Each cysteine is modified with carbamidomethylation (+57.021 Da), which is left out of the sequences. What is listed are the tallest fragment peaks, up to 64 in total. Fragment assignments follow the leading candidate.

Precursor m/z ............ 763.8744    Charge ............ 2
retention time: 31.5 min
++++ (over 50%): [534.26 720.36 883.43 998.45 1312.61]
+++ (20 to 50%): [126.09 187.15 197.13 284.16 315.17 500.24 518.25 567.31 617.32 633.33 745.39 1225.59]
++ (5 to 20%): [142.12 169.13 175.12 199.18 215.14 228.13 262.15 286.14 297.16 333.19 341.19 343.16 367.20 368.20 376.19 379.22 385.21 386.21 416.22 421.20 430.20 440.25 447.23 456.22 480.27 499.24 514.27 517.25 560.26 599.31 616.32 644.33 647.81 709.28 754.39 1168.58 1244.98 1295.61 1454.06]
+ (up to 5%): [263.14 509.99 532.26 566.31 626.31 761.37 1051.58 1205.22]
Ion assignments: 998.45 y9 | 720.36 y7 | 883.43 y8 | 534.26 y5 | 1312.61 y12 | 633.33 y6 | 315.17 internal SGK(ac) | 126.09 Imm-K(ac)-NH3 | 1225.59 y11 | 197.13 b2-H2O | 187.15 a2 | 284.16 b3-H2O | 447.23 y4 | 1168.58 y10 | 343.16 internal GK(ac)D | 430.20 internal SGK(ac)D | 215.14 b2 | 644.33 b6 | 376.19 y3 | 297.16 internal SGK(ac)-H2O | 262.15 y2 | 416.22 internal TSGK(ac) | 647.81 y12-H2O(2+) | 175.12 y1 | 1295.61 y12-NH3 | 286.14 internal K(ac)D | 228.13 internal GK(ac) | 626.31 b6-H2O
What it could be: {"ITSGK(ac)DYSVSANSR": "99%"}
PTMs: acetylation on K5
Error: -2.0 ppm
Explained intensity: 69%
Bond coverage: 12 of 13
From protein: L-lactate dehydrogenase C chain (LDHC, P07864)
Measured neutral mass: 1525.734 Da

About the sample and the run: Taxonomy: Homo sapiens. The protease here was trypsin. Fragmentation | HCD.